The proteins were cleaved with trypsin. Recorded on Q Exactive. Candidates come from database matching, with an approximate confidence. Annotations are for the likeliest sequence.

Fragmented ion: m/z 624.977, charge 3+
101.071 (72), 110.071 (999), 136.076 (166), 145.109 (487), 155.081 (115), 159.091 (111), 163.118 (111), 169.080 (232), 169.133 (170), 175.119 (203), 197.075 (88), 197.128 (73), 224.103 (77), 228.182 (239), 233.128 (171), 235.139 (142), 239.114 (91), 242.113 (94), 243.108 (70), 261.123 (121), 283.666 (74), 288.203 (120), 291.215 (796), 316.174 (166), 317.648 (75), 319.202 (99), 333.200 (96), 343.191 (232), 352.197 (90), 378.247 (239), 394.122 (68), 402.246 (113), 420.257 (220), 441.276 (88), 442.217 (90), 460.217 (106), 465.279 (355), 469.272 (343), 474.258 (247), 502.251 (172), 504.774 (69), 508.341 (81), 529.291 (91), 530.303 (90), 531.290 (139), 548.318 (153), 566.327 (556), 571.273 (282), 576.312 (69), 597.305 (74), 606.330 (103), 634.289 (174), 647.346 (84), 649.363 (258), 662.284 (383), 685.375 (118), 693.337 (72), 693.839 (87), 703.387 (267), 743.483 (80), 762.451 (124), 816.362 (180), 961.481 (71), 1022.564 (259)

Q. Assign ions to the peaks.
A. {"291.215": "y1", "378.247": "y2", "465.279": "y3", "566.327": "y4", "283.666": "y4++", "703.387": "y5", "352.197": "y5++", "529.291": "y9++", "606.330": "y11++", "316.174": "b2", "502.251": "b3", "662.284": "b4", "816.362": "b6", "548.318": "y4-H2O", "685.375": "y5-H2O", "343.191": "y5-H2O++", "474.258": "a3", "634.289": "a4", "155.081": "internal-PG", "224.103": "internal-PGS-H2O", "239.114": "internal-HT", "242.113": "internal-PGS", "110.071": "imm H", "159.091": "imm W", "145.109": "cleaved tag"}

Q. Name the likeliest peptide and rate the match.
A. {"(itraq4)-GNWC(cam)PGPGSLHTSSK(itraq4)": "99%"}

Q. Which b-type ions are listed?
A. b2, b3, b4 and b6.

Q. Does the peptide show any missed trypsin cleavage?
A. Zero missed sites.

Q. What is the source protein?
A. Stabilizer of axonemal microtubules 5 (Saxo5, G3XA23), residues 310 to 324.

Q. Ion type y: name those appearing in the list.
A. y1, y2, y3, y4, y5, y9 and y11.